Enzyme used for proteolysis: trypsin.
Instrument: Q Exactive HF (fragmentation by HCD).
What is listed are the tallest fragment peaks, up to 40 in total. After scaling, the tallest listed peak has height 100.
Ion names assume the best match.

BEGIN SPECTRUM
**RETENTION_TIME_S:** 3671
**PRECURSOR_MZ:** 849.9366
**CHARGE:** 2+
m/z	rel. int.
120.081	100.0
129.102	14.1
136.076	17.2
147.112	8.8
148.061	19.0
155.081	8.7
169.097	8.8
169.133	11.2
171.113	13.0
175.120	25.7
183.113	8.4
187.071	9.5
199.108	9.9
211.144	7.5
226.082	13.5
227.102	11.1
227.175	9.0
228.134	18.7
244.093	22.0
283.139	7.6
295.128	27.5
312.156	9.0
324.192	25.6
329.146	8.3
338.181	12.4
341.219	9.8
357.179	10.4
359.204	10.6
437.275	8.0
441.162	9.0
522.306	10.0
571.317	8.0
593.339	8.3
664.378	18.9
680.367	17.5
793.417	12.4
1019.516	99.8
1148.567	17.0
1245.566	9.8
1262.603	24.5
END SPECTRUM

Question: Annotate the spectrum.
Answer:
175.120 y1+ +R
338.181 y2+ +Y
522.306 y4+ +AL
593.339 y5+ +A
664.378 y6+ +A
793.417 y7+ +E
1019.516 y9+ +PE
1148.567 y10+ +E
1262.603 y11+ +N
324.192 b3+ +[-17.0265]-QVL
437.275 b4+ +L
680.367 b6+ +NE
1245.566 y11-NH3+
183.113 a2+
199.108 int. EP-CO
226.082 int. NE-H2O
227.102 int. EP
227.175 int. LL
228.134 int. LN
244.093 int. NE
341.219 int. LLN
357.179 int. LNE
136.076 immonium Y

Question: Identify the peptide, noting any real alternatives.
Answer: [-17.0265]-QVLLNEPEEAAALYR (99%)

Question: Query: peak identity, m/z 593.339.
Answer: At m/z 593.339 the ion is y5+, which denotes the last 5 residues (AALYR), charge 1+.

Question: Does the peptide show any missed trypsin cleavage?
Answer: The peptide contains none.